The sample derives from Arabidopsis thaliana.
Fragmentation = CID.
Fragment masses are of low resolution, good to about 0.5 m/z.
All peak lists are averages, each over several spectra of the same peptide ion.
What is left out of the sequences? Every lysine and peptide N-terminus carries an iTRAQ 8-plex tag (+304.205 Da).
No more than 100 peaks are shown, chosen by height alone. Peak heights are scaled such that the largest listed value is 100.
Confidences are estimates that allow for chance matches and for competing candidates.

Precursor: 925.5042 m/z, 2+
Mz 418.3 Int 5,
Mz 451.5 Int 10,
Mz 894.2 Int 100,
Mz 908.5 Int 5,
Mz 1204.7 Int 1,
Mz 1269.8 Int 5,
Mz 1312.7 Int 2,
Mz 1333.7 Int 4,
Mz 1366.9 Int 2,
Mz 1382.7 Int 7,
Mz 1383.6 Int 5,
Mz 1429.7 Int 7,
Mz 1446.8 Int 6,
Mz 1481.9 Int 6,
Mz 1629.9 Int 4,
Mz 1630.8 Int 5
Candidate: VLMEM[Oxidation]GSPFSK (medium, 65%); alternatively VLM[Oxidation]EMGSPFSK (very low, 20%)
The fragments leave the site open.
Protein's organism: Arabidopsis thaliana
Annotation under the best match:
y1	451.5
y6-18	908.5
b9	1312.7
y9	1333.7
b10-17	1382.7
b10-17 M+1	1383.6
y10-17	1429.7
y10	1446.8